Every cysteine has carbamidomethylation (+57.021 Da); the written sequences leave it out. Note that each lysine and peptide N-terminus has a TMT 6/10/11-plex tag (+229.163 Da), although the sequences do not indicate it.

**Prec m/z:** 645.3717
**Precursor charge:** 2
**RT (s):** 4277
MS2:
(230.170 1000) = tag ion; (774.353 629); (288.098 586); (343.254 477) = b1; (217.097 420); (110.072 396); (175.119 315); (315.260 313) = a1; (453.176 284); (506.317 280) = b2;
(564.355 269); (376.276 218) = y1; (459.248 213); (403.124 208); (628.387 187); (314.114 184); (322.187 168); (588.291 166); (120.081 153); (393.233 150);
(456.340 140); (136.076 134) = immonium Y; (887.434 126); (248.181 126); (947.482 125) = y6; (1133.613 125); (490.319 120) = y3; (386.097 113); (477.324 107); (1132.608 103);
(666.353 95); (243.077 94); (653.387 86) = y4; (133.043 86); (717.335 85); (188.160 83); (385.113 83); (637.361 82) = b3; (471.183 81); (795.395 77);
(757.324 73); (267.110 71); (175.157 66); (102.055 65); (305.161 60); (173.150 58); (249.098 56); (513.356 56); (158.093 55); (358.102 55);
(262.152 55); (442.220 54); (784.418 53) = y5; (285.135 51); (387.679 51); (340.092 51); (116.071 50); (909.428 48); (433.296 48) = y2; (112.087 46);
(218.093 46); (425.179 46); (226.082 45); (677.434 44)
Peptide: IYMYGGK
Confidence: high, 99%
Alternative assignments: nothing close
Molecular formula: C55[13C]8H98N10[15N]2O14S
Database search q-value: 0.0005
From protein: Attractin (ATRN, A0ABI7Y719)
Location: 393-399
Protein's organism: Felis catus
Neutral mass: 1288.729 Da

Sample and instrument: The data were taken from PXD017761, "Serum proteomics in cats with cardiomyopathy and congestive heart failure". Species sampled: Felis catus. The proteins were cleaved with trypsin. Acquisition instrument: Q Exactive.